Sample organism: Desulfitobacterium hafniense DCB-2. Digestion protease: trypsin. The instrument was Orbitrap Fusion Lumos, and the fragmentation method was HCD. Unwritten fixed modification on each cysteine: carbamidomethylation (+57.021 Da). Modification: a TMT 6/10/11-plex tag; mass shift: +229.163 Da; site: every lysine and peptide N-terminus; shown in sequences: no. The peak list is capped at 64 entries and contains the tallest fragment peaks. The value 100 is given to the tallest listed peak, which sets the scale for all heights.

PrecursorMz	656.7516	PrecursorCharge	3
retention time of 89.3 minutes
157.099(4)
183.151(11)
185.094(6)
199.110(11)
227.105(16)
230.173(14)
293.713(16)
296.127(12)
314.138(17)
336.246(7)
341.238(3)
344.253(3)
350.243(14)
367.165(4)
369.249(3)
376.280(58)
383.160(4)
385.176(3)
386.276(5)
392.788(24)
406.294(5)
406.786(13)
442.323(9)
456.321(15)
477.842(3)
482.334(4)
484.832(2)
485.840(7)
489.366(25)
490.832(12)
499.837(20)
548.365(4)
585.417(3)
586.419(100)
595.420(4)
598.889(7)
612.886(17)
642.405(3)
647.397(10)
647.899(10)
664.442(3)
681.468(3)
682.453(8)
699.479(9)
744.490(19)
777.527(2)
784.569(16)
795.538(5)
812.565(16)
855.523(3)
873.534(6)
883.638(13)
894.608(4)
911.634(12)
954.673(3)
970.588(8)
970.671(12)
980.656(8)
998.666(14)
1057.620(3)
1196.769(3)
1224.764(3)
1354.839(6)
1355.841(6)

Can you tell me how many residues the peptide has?
Residues: 14.

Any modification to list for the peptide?
No modification to report.

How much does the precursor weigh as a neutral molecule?
Mass (neutral) 1967.233 Da, computed as (m/z − 1.00728) × 3.

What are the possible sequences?
1) RIISIVSPESAPIK (0.99)

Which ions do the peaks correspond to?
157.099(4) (SP-CO internal)
183.151(11) (unknown)
185.094(6) (SP internal)
199.110(11) (PE-CO internal)
227.105(16) (PE internal)
230.173(14) (tag ion)
293.713(16) (y3 2+)
296.127(12) (SPE-H2O internal)
314.138(17) (SPE internal)
336.246(7) (unknown)
341.238(3) (b4-H2O 2+)
344.253(3) (unknown)
350.243(14) (b4 2+)
367.165(4) (unknown)
369.249(3) (unknown)
376.280(58) (y1)
383.160(4) (unknown)
385.176(3) (PESA internal)
386.276(5) (b1)
392.788(24) (unknown)
406.294(5) (unknown)
406.786(13) (b5 2+)
442.323(9) (unknown)
456.321(15) (b6 2+)
477.842(3) (unknown)
482.334(4) (b2-NH3)
484.832(2) (unknown)
485.840(7) (unknown)
489.366(25) (y2)
490.832(12) (b7-H2O 2+)
499.837(20) (b7 2+)
548.365(4) (b8 2+)
585.417(3) (unknown)
586.419(100) (y3)
595.420(4) (b3-NH3)
598.889(7) (unknown)
612.886(17) (b9 2+)
642.405(3) (unknown)
647.397(10) (b10-H2O 2+)
647.899(10) (b10-H2O 2+ M+1)
664.442(3) (unknown)
681.468(3) (b4-H2O)
682.453(8) (b4-NH3)
699.479(9) (b4)
744.490(19) (y5)
777.527(2) (unknown)
784.569(16) (a5)
795.538(5) (b5-NH3)
812.565(16) (b5)
855.523(3) (y6-H2O)
873.534(6) (y6)
883.638(13) (a6)
894.608(4) (b6-NH3)
911.634(12) (b6)
954.673(3) (unknown)
970.588(8) (y7)
970.671(12) (a7)
980.656(8) (b7-H2O)
998.666(14) (b7)
1057.620(3) (y8)
1196.769(3) (a9)
1224.764(3) (b9)
1354.839(6) (unknown)
1355.841(6) (unknown)

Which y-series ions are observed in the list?
y1, y2, y3, y5, y6, y7 and y8.

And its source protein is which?
Putative regulatory protein Dhaf_3895 (Dhaf_3895, B8FSC3), residues 18 to 31.

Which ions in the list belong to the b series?
b1, b4, b5, b6, b7, b8 and b9.

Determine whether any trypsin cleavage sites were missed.
1, namely after R1.